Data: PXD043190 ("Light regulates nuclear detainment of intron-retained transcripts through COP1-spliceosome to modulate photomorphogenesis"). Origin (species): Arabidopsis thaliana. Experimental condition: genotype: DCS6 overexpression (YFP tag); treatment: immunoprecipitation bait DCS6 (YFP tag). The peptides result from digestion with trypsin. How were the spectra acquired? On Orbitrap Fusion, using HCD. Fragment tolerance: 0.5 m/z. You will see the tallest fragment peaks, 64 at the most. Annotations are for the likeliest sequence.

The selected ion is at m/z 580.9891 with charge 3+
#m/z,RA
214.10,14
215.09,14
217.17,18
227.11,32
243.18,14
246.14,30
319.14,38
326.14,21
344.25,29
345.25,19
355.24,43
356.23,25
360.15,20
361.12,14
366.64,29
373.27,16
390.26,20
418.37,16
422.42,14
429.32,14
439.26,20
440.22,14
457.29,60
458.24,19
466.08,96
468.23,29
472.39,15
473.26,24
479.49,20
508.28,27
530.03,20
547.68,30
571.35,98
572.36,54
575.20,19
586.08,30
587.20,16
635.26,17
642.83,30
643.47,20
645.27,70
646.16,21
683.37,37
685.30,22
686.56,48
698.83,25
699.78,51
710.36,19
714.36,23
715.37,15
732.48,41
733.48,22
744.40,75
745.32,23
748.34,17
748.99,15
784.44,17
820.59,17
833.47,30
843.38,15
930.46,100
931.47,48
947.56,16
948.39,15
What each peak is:
| m/z | ion |
|---|---|
| 246.14 | y2 +VK |
| 345.25 | y3 +V |
| 571.35 | y5 +PE |
| 686.56 | y6 +D |
| 833.47 | y7 +F |
| 930.46 | y8 +P |
| 466.08 | y8++ |
| 530.03 | y9++ +K |
| 642.83 | y11++ +PE |
| 699.78 | y12++ +L |
| 820.59 | y15++ +GGK |
| 547.68 | y15+++ |
| 344.25 | b4 |
| 457.29 | b5 +L |
| 683.37 | b7 +PE |
| 586.08 | b11++ |
| 698.83 | b13++ +PE |
| 748.34 | b14++ +V |
| 326.14 | b4-H2O |
| 439.26 | b5-H2O |
| 429.32 | a5 or y11+++ |
| 575.20 | p-H2O+++ |
| 458.24 | b5 M+1 |
| 931.47 | y8 M+1 |
Suggested sequence: TGGKLPEKPFDPEVVK, almost certain
Elemental formula: C80H129N19O24
Cleavages seen: 10 of 15
Residues the ladder does not order: G2-K4, P6-E7, P12-E13, V15-K16